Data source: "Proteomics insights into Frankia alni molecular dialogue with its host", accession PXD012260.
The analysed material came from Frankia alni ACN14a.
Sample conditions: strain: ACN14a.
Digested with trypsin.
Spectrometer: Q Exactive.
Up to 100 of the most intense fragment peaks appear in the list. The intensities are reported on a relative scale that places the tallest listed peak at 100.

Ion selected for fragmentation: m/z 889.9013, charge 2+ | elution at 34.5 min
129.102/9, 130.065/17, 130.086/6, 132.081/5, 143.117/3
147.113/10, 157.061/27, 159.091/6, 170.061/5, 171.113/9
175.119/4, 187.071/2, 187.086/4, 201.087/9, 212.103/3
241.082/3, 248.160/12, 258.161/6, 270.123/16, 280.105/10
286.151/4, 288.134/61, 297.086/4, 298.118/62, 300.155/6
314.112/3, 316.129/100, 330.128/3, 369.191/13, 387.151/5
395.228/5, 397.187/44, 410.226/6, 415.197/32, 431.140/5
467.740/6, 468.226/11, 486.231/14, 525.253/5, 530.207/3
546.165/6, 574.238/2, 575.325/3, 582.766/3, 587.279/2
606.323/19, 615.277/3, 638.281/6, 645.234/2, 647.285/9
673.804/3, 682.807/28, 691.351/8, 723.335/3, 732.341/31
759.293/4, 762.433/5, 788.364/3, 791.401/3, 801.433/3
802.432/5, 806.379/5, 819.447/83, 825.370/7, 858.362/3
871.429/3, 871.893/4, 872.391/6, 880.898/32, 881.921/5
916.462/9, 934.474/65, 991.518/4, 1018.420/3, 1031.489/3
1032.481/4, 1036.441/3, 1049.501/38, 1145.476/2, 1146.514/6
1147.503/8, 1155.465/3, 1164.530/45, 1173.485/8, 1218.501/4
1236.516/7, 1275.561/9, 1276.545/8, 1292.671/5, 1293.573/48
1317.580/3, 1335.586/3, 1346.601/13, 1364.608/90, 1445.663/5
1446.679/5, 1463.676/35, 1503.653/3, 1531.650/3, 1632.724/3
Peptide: EWVAEDDN(deam)GRPNFTK
Probability: 99%
Not ruled out: nothing close
PTMs: deamidation on N8
Calculated mass: 1777.7907 Da
Error: -1.5 ppm
Source protein: Ketol-acid reductoisomerase (NADP(+)) (ilvC, Q0RDI8)
Position in protein: 290-304
Measured neutral mass: 1777.788 Da
Order not shown by the fragments: E1-W2, P11-N12
Fragment assignments: 316.13 b2 | 1364.61 y12 | 819.45 y7 | 934.47 y8 | 298.12 b2-H2O | 288.13 a2 | 1293.57 y11 | 1164.53 y10 | 397.19 b3-H2O | 1049.50 y9 | 1463.68 y13 | 880.90 precursor-H2O++ | 415.20 b3 | 732.34 y13++ | 682.81 y12++ | 606.32 y5 | 486.23 b4 | 1346.60 y12-H2O | 248.16 y2 | 468.23 b4-H2O | 147.11 y1 | 916.46 y8-H2O | 171.11 internal VA | 1275.56 y11-H2O | 201.09 internal AE | 647.29 y11++ | 129.10 y1-H2O | 1173.49 b10 | 1147.50 y10-NH3 | 1276.55 y11-NH3 | 300.16 internal VAE | 1146.51 y10-H2O | 159.09 W immonium | 410.23 y7++ | 638.28 y11-H2O++ | 467.74 y8++ | 130.09 y1-NH3 | 525.25 y9++ | 431.14 internal AEDD | 395.23 y3 | 762.43 y6 | 1445.66 y13-H2O | 1032.48 y9-NH3 | 723.34 y13-H2O++ | 143.12 internal VA-CO | 212.10 internal PN | 1503.65 a13 | 1031.49 y9-H2O | 1531.65 b13 | 615.28 b5 | 1155.47 b10-H2O | 801.43 y7-H2O | 673.80 y12-H2O++ | 582.77 y10++ | 587.28 a5